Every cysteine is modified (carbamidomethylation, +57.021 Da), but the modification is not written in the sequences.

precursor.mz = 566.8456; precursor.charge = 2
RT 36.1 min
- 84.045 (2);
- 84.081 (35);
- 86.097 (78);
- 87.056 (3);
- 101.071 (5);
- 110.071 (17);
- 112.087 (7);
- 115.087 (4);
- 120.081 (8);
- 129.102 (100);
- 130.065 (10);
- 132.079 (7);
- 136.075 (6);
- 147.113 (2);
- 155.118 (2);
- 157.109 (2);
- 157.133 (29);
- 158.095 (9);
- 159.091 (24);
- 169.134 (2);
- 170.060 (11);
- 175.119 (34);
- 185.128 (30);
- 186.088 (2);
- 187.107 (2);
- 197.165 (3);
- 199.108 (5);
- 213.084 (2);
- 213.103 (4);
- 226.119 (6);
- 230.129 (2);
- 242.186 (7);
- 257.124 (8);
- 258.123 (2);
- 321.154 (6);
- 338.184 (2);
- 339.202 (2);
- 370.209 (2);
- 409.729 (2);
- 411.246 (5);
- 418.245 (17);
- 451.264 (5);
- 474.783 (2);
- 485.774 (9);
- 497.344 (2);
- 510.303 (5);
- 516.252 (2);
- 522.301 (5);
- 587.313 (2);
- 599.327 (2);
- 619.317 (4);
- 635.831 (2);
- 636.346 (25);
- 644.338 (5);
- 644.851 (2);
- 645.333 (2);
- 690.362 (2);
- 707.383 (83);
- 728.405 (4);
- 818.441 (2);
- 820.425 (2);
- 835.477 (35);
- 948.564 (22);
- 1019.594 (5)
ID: LALKANALYR
P(correct): 99%
PTMs: none | Monoisotopic mass: 1131.6764 Da | Intensity explained: 64%
Ion assignments:
ion	m/z
imm(K-NH3)	84.081
imm(L/I)	86.097
imm(N)	87.056
imm(R-NH3)	112.087
imm(Y)	136.075
y1-H2O	157.109
a2	157.133
y1-NH3	158.095
y1	175.119
b2	185.128
internal AN	186.088
internal LK	242.186
internal ANA	257.124
y2-NH3	321.154
y2	338.184
internal ANAL	370.209
y7-NH3^2	409.729
y7^2	418.245
y3	451.264
y8^2	474.783
b5	497.344
y9^2	510.303
y4	522.301
y5-NH3	619.317
y5	636.346
y6-NH3	690.362
y6	707.383
y7	835.477
y8	948.564
y9	1019.594

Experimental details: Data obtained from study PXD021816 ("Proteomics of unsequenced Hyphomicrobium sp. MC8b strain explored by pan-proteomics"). The biological material was derived from Hyphomicrobium sp. MC8b. The sample: strain: MC8b; material: cells; medium: mineral minimal medium; time: exponential phase; genome: PRJEB40967. The digesting enzyme was trypsin. Recorded on Q Exactive HF.